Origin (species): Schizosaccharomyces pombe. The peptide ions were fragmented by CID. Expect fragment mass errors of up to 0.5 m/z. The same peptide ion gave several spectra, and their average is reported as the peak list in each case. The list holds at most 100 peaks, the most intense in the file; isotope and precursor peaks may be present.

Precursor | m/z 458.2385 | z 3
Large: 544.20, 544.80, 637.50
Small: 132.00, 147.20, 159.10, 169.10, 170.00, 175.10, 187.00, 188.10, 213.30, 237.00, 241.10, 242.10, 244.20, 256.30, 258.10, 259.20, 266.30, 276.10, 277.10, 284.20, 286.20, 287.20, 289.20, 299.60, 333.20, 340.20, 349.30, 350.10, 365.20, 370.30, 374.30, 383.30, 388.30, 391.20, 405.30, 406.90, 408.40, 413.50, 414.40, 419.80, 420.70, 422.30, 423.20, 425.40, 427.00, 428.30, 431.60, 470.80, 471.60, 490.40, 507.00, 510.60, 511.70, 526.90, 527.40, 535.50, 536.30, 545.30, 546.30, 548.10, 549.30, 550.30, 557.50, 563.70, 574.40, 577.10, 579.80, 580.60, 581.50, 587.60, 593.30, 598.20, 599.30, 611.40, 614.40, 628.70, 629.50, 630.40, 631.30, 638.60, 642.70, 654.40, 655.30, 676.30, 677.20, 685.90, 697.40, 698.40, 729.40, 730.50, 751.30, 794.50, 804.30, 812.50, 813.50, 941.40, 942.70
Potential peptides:
#1 VWFQDVSQVHK - 0.99
PTMs: none
Explained intensity: 56%
Backbone bonds with an ion: 5 of 10
From protein: Actin-depolymerizing factor gmf1 (gmf1, O13808)
Organism: Schizosaccharomyces pombe
Interpreted peaks: 544.20 y9++ | 637.50 y10++ | 286.20 b2+ | 258.10 a2+ | 812.50 y7+ | 349.30 y6++ | 598.20 y5+ | 535.50 y9-H2O++ | 676.30 b5+ | 813.50 y7+ isotope | 599.30 y5+ isotope | 677.20 b5+ isotope